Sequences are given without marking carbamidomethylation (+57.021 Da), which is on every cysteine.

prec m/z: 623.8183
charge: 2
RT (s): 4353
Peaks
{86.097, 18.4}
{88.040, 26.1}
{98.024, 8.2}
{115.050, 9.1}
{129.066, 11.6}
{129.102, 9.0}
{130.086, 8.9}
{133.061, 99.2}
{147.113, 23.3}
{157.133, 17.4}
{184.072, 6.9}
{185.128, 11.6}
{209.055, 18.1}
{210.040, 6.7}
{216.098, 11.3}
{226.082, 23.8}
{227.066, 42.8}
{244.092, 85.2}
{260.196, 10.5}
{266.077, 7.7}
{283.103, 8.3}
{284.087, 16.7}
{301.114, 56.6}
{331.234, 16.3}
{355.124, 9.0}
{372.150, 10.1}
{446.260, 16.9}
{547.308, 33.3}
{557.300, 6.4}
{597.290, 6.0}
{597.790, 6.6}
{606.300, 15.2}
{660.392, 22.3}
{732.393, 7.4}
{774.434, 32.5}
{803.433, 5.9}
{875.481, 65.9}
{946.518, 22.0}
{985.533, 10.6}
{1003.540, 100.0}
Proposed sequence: DQGATNLTDALK (0.99)
Modifications: none
Calculated mass: 1245.6201 Da
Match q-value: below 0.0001
Fragment ions: y1+ +K at 147.11 | y2+ +L at 260.20 | y3+ +A at 331.23 | y4+ +D at 446.26 | y5+ +T at 547.31 | y6+ +L at 660.39 | y7+ +N at 774.43 | y8+ +T at 875.48 | y9+ +A at 946.52 | y10+ +G at 1003.54 | b2+ +DQ at 244.09 | b3+ +G at 301.11 | b4+ +A at 372.15 | y1-H2O+ at 129.10 | y1-NH3+ at 130.09 | y10-H2O+ at 985.53 | y11-H2O++ at 557.30 | b2-H2O+ at 226.08 | b2-NH3+ at 227.07 | b3-H2O+ at 283.10 | b3-NH3+ at 284.09 | b4-NH3+ at 355.12 | a1+ at 88.04 | a2+ at 216.10 | int(GA) at 129.07 | int(AL-CO) at 157.13 | int(AL) at 185.13 | imm L/I at 86.10

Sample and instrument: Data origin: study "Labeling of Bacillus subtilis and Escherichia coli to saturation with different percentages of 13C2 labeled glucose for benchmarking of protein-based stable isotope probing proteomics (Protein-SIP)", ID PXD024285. Species listed for the study: Escherichia coli and Bacillus subtilis subsp. subtilis 6051-HGW. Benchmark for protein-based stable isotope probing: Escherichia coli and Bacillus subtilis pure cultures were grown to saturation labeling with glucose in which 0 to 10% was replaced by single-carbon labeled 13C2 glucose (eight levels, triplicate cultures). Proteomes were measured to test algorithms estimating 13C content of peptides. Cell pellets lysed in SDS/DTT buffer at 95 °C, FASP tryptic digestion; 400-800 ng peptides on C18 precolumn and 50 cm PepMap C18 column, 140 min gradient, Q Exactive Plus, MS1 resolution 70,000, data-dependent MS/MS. The sample: strain: K12; material: cells; medium: M9 minimal medium with glucose; treatment: glucose-2-13C labeling; dose: 0% 13C2 glucose (natural abundance). Digested with trypsin. The fragmentation method was HCD, and the measurements were made on Q Exactive Plus.